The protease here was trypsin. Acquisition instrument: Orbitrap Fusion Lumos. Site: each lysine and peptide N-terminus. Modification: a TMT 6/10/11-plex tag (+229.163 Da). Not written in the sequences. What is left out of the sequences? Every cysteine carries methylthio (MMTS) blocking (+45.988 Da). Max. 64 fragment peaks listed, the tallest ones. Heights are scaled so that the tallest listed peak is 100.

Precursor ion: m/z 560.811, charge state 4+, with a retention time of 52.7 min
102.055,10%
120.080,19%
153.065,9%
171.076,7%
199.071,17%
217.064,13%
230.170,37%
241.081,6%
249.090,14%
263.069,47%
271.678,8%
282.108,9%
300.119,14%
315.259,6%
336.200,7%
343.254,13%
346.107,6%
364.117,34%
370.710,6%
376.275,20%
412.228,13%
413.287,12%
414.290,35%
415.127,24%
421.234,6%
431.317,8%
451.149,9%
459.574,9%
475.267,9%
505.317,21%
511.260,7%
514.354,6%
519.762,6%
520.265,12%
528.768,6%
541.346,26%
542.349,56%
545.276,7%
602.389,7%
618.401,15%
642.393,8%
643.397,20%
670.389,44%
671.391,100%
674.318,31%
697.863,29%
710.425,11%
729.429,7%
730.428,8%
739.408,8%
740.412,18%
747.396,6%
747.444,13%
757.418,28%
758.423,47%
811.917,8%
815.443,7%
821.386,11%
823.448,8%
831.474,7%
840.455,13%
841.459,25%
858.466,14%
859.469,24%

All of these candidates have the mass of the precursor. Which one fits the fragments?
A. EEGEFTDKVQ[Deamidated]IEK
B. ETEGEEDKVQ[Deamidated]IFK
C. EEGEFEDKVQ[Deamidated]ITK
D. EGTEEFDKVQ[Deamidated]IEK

(A)
The b and y ion matches total 12 for A, 1 for B, 5 for C and 8 for D.

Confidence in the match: high
Peak identities: 230.170 tag ion; 674.318 b4; 697.863 b8++; 505.317 y2; 376.275 y1; 120.080 imm. F; 618.401 y3; 747.444 y4; 710.425 y8++; 821.386 b5; 102.055 imm. E; 811.917 b10++; 602.389 y6++; 729.429 y4-H2O; 545.276 b3; 747.396 b9++